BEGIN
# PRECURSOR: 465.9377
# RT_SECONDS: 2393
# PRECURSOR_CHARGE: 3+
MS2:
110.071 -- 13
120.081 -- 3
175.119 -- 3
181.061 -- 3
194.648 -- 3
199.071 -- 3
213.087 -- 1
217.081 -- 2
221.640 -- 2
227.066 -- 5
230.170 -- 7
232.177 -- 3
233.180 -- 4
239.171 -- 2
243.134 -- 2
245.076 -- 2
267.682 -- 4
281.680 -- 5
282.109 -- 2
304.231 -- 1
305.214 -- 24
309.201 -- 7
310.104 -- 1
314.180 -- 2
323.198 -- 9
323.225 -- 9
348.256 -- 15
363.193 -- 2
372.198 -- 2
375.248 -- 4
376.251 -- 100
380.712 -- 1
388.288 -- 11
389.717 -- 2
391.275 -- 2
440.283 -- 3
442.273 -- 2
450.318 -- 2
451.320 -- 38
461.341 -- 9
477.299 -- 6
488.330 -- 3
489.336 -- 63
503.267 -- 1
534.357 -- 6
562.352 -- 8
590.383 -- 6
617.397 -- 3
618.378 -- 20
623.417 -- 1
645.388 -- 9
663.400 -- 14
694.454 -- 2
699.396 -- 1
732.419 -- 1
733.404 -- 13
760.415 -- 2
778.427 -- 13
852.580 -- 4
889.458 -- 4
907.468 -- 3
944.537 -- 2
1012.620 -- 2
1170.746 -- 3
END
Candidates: {"[TMTpro]-ALEDET[Dehydrated]K[TMTpro]": "90%"}
PTMs: a TMTpro tag on the N-terminus, dehydration on T6 and a TMTpro tag on K7
Formula: C49[13C]14H104N10[15N]4O20
Cleavages seen: 6 of 6
Protein match: Myosin-10 (Myh10, Q9JLT0)
Residues: 1182-1188
Taxon: Rattus norvegicus
Observed mass: 1394.791 Da
Fragment annotation: 213.087 internal-ET[Dehydrated]; 217.081 internal-ED-CO; 227.066 internal-ED-H2O; 243.134 internal-LE; 245.076 internal-ED; 267.682 y2++; 305.214 whole tag; 323.198 y3-H2O++; 348.256 a1+; 376.251 b1+; 380.712 y4-H2O++; 389.717 y4++; 451.320 y1+; 461.341 a2+; 489.336 b2+; 534.357 y2+; 590.383 a3+; 618.378 b3+; 645.388 y3-H2O+; 663.400 y3+; 733.404 b4+; 760.415 y4-H2O+; 778.427 y4+; 889.458 y5-H2O+; 907.468 y5+

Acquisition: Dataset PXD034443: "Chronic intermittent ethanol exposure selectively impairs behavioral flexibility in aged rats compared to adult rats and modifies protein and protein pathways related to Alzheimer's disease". The sample originates from Rattus norvegicus. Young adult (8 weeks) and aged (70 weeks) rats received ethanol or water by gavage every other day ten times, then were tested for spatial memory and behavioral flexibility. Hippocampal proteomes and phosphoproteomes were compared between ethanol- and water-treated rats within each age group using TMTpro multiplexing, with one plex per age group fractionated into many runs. Recorded for this sample: material: hippocampus; time: aged (70 weeks old at start); tmt mix: ethanol gavage and water gavage rats; fraction: 16. The digestion used trypsin. Run on Q Exactive HF.